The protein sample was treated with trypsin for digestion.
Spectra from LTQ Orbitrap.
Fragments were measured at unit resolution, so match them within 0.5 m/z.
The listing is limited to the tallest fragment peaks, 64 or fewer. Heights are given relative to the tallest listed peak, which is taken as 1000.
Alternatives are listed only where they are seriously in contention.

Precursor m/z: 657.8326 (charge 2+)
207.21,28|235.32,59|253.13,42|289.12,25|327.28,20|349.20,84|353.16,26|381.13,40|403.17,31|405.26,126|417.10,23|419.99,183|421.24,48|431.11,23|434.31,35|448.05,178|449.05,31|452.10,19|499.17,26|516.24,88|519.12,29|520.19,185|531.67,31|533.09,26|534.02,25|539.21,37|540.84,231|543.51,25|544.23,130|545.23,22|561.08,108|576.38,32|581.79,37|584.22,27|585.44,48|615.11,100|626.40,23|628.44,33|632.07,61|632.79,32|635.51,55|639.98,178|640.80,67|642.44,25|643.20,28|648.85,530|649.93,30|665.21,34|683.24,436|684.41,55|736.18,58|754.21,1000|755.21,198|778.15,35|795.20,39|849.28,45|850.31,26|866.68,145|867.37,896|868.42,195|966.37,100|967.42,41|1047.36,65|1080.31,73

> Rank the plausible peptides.
YANVIAYDHSR(+6.02)
Assignment confidence: 0.99

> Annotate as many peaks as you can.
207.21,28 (?)|235.32,59 (?)|253.13,42 (?)|289.12,25 (?)|327.28,20 (?)|349.20,84 (b3)|353.16,26 (?)|381.13,40 (?)|403.17,31 (?)|405.26,126 (y3)|417.10,23 (?)|419.99,183 (a4)|421.24,48 (?)|431.11,23 (b4-NH3)|434.31,35 (?)|448.05,178 (b4)|449.05,31 (b4 isotope)|452.10,19 (?)|499.17,26 (?)|516.24,88 (?)|519.12,29 (?)|520.19,185 (y4)|531.67,31 (?)|533.09,26 (?)|534.02,25 (?)|539.21,37 (?)|540.84,231 (y9(2+))|543.51,25 (?)|544.23,130 (b5-NH3)|545.23,22 (b5-NH3 isotope)|561.08,108 (b5)|576.38,32 (?)|581.79,37 (?)|584.22,27 (?)|585.44,48 (?)|615.11,100 (b6-NH3)|626.40,23 (?)|628.44,33 (?)|632.07,61 (?)|632.79,32 (?)|635.51,55 (?)|639.98,178 (?)|640.80,67 (?)|642.44,25 (?)|643.20,28 (?)|648.85,530 (precursor-H2O(2+))|649.93,30 (?)|665.21,34 (y5-H2O)|683.24,436 (y5)|684.41,55 (y5 isotope)|736.18,58 (y6-H2O)|754.21,1000 (y6)|755.21,198 (y6 isotope)|778.15,35 (?)|795.20,39 (b7)|849.28,45 (y7-H2O)|850.31,26 (?)|866.68,145 (?)|867.37,896 (y7)|868.42,195 (y7 isotope)|966.37,100 (y8)|967.42,41 (y8 isotope)|1047.36,65 (b9)|1080.31,73 (y9)

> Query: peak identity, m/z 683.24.
At m/z 683.24: y5, corresponding to the last 5 residues (YDHSR), charge 1+.

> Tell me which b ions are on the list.
b3, b4, b5, b7 and b9.